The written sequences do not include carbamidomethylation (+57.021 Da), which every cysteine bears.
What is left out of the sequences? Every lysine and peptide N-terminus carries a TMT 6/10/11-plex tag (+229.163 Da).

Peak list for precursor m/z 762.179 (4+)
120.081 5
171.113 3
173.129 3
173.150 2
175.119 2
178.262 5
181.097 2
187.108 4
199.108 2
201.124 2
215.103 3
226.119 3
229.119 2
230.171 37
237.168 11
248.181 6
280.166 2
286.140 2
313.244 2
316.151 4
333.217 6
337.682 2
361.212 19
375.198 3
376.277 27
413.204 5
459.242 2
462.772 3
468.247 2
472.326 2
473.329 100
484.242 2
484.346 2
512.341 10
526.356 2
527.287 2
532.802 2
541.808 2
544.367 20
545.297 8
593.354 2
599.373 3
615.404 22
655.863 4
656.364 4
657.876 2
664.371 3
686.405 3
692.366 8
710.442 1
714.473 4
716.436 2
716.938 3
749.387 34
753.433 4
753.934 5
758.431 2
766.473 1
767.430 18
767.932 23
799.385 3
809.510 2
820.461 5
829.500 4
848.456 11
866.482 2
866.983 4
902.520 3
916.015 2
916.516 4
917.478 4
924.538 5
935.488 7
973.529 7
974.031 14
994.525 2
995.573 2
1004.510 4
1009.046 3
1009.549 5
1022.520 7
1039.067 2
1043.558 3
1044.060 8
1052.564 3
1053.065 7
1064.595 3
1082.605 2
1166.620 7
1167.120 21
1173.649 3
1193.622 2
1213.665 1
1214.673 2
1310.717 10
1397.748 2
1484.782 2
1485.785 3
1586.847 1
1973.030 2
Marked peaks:
376.277 → y1
473.329 → y2
237.168 → y2++
544.367 → y3
615.404 → y4
714.473 → y5
829.500 → y6
657.876 → y11++
361.212 → b1
545.297 → b3
692.366 → b4
749.387 → b5
848.456 → b6
935.488 → b7
1022.520 → b8
767.430 → b11++
866.482 → b13++
916.015 → b14++
973.529 → b15++
1009.046 → b16++
1052.564 → b17++
1166.620 → b19++
526.356 → y3-H2O
527.287 → b3-H2O
917.478 → b7-H2O
1004.510 → b8-H2O
758.431 → b11-H2O++
1043.558 → b17-H2O++
1044.060 → b17-NH3++
333.217 → a1
664.371 → a4
820.461 → a6
994.525 → a8
171.113 → int. VA
173.129 → int. TV-CO
181.097 → int. PT-H2O
187.108 → int. VS
199.108 → int. PT
201.124 → int. TV
215.103 → int. VD
229.119 → int. LD
286.140 → int. VDA
316.151 → int. TVD
413.204 → int. PTVD
484.242 → int. PTVDA
512.341 → int. PGK
599.373 → int. SPGK
710.442 → int. PGKPT
809.510 → int. PGKPTV
120.081 → imm F
230.171 → whole tag
767.932 → b11++ M+1
866.983 → b13++ M+1
916.516 → b14++ M+1
974.031 → b15++ M+1
1009.549 → b16++ M+1
1053.065 → b17++ M+1
Proposed sequence: MPSFGVSSPGKPTVDASLDVAAPK (almost certain)
Modified residues: only the fixed ones
Molecular formula: C128[13C]12H228N29[15N]3O40S
Monoisotopic mass: 3044.6825 Da
Backbone bonds with an ion: 19 of 23
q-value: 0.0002
From protein: Protein AHNAK2 isoform X2 (Ahnak2, A0A9J7FZR3)
Organism: Cricetulus griseus
Observed mass: 3044.687 Da
Stretches of unproven order: P2-S3, P9-K11, P12-T13

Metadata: Sample source (organism): Cricetulus griseus. Proteolysis: trypsin. Instrument = Orbitrap Fusion Lumos; fragmentation = HCD.